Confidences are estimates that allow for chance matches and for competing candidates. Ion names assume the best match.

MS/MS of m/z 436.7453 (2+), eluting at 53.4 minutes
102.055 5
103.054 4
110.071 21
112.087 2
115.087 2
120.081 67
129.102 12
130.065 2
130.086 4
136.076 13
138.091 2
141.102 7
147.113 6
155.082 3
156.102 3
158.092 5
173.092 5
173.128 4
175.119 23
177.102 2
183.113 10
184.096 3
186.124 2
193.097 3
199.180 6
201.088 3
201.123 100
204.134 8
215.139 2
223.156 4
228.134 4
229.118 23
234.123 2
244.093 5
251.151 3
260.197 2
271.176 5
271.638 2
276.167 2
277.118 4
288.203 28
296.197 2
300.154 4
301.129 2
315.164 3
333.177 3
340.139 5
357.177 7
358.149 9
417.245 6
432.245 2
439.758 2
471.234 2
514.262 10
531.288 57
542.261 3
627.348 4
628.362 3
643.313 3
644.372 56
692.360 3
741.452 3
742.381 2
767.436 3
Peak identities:
m/z 175.119: y1
m/z 288.203: y2
m/z 417.245: y3
m/z 531.288: y4
m/z 644.372: y5
m/z 229.118: b2
m/z 158.092: y1-NH3
m/z 271.176: y2-NH3
m/z 514.262: y4-NH3
m/z 627.348: y5-NH3
m/z 201.123: a2
m/z 228.134: internal IN
m/z 244.093: internal NE
m/z 357.177: internal INE
m/z 102.055: E immonium
m/z 112.087: R-NH3 immonium
First choice: DLINELR 0.99
Molecular formula: C37H65N11O13
Calculated mass: 871.4763 Da
Precursor mass error: -0.3 ppm
Bond coverage: 5 of 6
Taxon: Drosophila melanogaster
Measured neutral mass: 871.476 Da
Residues whose order the peaks leave open: D1-L2

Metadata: Sampled organism(s): Drosophila melanogaster. Enzyme used for proteolysis: trypsin. Recorded with HCD fragmentation (instrument: Q Exactive).